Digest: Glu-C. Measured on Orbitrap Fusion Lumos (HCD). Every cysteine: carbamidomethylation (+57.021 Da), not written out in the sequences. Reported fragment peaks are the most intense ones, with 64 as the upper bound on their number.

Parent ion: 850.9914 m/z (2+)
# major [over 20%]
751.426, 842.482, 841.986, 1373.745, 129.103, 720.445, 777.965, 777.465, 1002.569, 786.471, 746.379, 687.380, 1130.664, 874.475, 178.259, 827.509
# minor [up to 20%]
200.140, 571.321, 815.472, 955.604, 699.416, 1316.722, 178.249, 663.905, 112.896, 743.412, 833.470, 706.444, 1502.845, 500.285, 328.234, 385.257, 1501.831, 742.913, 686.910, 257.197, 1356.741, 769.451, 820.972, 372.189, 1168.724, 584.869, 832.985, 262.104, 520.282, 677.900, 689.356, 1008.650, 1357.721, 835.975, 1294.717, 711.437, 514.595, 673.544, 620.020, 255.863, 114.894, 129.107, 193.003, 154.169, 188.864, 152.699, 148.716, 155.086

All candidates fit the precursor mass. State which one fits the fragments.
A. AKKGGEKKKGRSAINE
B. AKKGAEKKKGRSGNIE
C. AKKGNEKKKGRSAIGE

Answer: A
Matches among the b and y ions: 24 for A, 11 for B and 11 for C.

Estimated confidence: 0.99
Annotation: y(14)^2+ (751.426), p-NH3^2+ (842.482), p-H2O^2+ (841.986), y(13) (1373.745), b(14)^2+ (720.445), b(15)^2+ isotope (777.965), b(15)^2+ (777.465), y(9) (1002.569), y(7) (746.379), y(13)^2+ (687.380), y(10) (1130.664), y(8) (874.475), b(8) (827.509), b(2) (200.140), b(6) (571.321), y(15)^2+ (815.472), b(9) (955.604), b(7) (699.416), y(12) (1316.722), b(13)^2+ (663.905), y(14)-NH3^2+ isotope (743.412), y(14) isotope (1502.845), b(3) (328.234), b(4) (385.257), y(14) (1501.831), y(14)-NH3^2+ (742.913), internal KK (257.197), internal KGGE (372.189), b(11) (1168.724), b(11)^2+ (584.869), y(2) (262.104), y(6) (689.356), b(14)-H2O^2+ (711.437)